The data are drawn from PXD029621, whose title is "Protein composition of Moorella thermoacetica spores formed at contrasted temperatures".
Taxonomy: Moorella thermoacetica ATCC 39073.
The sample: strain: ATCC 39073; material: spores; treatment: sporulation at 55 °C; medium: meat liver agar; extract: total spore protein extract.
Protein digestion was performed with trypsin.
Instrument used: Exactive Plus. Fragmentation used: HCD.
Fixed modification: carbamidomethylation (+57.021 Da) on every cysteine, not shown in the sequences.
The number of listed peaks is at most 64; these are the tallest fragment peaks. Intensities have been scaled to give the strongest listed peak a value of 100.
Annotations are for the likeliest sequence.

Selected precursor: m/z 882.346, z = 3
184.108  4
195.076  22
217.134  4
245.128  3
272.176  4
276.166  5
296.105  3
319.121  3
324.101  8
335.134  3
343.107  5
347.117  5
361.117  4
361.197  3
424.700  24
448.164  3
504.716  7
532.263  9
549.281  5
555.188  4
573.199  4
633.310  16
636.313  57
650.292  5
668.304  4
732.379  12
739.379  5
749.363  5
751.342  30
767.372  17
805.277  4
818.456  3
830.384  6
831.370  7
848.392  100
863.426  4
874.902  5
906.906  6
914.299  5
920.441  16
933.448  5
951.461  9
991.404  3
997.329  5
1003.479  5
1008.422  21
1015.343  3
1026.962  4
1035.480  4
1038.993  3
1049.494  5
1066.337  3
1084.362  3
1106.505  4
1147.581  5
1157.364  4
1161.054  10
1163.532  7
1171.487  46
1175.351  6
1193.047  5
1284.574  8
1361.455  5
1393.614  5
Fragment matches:
276.166  y2 +TR
549.281  y4 +CI
636.313  y5 +S
751.342  y6 +D
848.392  y7 +P
424.700  y7^2
1008.422  y8 +C
504.716  y8^2
1171.487  y9 +Y
1284.574  y10 +I
361.117  b3 +EAC
914.299  b7
1015.343  b8 +T
1361.455  b10 +CW
830.384  y7-H2O
831.370  y7-NH3
991.404  y8-NH3
343.107  b3-H2O
573.199  b5-H2O
997.329  b8-H2O
1157.364  b9-H2O
296.105  internal CY-CO
319.121  internal CW-CO
324.101  internal CY
347.117  internal CW
448.164  internal TCW
Putative peptide: EACTECYTCWIYCPDSCITR
How sure: 99%
PTMs: only the fixed ones | Explained intensity: 61% | Bond coverage: 11 of 19 | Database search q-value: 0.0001 | Stretches of unproven order: E1-C3, T4-Y7, C9-W10, C17-I18, T19-R20